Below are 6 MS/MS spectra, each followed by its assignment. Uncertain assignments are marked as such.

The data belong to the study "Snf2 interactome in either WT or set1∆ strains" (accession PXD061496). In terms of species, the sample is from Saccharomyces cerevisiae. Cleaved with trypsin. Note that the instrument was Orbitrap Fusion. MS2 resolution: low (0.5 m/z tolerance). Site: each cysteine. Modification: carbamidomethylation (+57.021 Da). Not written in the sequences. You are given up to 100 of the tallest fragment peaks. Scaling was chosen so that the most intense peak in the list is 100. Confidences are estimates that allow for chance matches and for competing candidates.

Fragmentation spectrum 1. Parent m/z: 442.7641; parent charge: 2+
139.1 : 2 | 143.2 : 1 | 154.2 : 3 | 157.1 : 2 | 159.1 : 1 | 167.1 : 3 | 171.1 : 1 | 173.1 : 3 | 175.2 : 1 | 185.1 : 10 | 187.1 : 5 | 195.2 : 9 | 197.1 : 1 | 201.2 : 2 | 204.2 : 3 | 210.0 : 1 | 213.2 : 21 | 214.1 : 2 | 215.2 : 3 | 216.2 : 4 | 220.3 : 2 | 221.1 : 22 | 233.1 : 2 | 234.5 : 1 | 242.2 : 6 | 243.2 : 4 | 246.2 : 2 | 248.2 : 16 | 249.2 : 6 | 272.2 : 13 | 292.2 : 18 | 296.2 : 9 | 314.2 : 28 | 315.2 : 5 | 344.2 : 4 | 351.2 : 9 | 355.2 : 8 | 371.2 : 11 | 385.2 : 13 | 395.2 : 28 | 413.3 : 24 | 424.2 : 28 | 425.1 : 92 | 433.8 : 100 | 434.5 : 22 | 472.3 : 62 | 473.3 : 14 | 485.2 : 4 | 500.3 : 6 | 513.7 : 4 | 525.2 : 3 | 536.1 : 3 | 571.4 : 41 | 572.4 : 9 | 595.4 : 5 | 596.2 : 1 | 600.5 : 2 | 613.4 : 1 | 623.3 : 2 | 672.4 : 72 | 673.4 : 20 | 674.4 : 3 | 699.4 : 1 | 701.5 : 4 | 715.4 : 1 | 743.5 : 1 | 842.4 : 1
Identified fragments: -
Hits: not identified

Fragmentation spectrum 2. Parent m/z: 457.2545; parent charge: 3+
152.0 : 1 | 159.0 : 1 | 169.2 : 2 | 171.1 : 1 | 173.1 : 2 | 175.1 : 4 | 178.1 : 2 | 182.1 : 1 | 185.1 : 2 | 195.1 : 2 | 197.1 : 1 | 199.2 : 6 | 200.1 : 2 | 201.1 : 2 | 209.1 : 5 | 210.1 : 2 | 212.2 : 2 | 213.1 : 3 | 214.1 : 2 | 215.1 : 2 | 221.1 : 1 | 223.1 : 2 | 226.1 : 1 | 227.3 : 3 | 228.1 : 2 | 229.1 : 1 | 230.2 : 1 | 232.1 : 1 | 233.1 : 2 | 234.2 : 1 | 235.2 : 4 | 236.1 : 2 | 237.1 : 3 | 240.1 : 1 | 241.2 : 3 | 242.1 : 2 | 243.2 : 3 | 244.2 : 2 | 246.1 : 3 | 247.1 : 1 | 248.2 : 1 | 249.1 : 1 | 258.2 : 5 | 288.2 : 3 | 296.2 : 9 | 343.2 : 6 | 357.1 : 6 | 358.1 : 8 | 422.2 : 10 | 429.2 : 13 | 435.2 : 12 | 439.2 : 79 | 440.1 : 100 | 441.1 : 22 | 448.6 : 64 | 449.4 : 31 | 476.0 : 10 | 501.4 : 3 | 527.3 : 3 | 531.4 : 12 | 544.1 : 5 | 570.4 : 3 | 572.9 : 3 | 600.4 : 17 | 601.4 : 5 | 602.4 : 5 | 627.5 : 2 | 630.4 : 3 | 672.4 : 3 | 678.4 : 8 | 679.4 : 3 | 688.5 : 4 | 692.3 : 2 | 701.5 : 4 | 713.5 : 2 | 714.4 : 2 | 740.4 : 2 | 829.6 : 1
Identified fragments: -
Hits: no confident match

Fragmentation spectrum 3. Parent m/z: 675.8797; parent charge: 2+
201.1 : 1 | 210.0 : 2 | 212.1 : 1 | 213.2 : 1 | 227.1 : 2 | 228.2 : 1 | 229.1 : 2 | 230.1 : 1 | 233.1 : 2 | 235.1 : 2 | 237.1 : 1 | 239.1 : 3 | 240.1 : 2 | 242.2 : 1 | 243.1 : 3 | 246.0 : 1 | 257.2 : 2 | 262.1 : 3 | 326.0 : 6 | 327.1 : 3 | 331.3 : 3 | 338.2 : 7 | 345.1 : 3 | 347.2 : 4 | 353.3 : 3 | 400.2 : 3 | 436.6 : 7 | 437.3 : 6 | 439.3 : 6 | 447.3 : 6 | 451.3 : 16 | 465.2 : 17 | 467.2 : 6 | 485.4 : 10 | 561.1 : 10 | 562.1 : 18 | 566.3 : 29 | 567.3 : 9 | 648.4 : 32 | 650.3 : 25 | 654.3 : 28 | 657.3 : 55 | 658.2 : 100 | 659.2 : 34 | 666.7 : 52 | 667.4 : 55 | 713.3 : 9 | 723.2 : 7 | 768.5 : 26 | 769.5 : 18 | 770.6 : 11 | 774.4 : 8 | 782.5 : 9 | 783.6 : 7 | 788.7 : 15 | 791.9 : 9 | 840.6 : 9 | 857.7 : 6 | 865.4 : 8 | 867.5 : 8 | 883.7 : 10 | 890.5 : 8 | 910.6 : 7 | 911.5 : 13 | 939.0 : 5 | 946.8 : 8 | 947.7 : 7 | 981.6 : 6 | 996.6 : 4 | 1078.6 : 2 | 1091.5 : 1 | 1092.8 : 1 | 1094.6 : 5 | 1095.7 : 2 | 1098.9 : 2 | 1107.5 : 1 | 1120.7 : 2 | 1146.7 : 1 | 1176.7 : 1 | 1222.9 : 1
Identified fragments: y2 = 338.2 | y3 = 451.3 | y6 = 768.5 | y7 = 867.5 | y8 = 981.6 | y9 = 1094.6 | b2 = 257.2 | b2-H2O = 239.1 | b3-NH3 = 353.3 | b4-NH3 = 467.2 | b5-NH3 = 566.3 | b6-NH3 = 713.3 | b9-NH3 = 996.6 | prec-H2O++ = 666.7 | b5-NH3 M+1 = 567.3 | y9 M+1 = 1095.7
Hits:
1. QQLNVFGIIYR (confident)
PTMs: none
Explained intensity: 23%
From protein: Glycogen phosphorylase (GPH1, P06738)
Protein's organism: Saccharomyces cerevisiae

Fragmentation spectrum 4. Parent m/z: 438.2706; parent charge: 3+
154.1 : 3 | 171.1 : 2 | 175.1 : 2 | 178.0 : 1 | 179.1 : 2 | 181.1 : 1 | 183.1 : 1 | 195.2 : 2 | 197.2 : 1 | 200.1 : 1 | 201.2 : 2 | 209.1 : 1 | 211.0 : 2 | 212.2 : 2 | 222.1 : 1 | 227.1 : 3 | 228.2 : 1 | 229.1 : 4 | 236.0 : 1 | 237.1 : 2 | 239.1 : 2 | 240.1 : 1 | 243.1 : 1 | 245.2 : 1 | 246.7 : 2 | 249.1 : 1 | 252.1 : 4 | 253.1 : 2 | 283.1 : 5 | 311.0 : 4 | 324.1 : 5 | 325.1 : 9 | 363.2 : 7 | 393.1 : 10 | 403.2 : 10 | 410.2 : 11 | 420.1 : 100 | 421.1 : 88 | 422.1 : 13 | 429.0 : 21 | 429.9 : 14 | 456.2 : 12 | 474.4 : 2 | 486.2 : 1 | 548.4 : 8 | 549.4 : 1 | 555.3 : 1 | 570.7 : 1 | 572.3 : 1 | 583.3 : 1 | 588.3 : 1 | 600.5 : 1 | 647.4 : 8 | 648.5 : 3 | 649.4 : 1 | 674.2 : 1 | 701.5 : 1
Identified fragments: -
Hits: not identified

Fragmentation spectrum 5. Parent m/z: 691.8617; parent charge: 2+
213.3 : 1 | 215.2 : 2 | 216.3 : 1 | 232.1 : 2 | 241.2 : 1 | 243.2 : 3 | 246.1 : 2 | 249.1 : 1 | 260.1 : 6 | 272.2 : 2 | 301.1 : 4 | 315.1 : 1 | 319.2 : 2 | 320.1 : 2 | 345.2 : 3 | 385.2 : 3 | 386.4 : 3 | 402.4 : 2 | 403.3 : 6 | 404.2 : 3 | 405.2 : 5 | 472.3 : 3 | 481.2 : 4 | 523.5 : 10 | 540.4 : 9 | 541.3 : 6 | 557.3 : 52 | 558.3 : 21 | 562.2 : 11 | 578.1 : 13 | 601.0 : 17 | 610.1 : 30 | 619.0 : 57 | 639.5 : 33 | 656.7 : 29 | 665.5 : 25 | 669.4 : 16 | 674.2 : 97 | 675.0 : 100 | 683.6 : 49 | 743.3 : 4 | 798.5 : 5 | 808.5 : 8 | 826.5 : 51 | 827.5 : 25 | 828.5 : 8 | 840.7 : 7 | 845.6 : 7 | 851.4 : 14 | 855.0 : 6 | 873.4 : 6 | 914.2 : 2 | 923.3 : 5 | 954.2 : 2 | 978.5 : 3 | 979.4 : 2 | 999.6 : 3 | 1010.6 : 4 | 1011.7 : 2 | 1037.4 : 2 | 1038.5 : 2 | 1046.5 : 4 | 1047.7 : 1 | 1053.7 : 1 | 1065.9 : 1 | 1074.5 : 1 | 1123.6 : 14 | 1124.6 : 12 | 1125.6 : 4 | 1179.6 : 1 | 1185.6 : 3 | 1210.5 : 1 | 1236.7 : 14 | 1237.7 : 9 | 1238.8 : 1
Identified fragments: -
Hits: no reliable match

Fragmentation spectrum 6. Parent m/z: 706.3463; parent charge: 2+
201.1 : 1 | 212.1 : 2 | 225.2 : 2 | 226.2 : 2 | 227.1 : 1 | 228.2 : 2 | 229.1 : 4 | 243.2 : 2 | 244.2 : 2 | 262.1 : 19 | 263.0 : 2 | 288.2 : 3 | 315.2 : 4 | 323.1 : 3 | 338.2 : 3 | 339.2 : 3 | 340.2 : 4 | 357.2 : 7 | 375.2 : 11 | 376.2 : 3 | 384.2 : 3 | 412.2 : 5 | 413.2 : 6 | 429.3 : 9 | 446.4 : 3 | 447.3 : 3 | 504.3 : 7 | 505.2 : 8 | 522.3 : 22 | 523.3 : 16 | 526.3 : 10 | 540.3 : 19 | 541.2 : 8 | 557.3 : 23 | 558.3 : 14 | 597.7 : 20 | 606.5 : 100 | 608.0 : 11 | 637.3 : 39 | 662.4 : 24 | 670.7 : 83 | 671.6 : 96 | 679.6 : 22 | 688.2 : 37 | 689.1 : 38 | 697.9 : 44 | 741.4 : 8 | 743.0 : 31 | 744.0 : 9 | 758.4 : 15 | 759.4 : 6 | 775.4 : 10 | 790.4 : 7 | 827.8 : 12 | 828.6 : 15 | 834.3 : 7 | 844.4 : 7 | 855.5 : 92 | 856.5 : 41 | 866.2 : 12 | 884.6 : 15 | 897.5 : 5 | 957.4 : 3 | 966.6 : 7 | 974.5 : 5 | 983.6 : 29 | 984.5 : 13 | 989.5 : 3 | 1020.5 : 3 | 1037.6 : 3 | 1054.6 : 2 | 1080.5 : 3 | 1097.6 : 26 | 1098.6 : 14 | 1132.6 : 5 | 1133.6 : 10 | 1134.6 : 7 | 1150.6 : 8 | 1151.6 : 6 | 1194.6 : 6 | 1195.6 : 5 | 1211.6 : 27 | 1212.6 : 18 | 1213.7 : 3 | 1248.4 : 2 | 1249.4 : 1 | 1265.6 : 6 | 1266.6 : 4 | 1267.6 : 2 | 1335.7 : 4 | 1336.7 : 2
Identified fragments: -
Hits: no confident match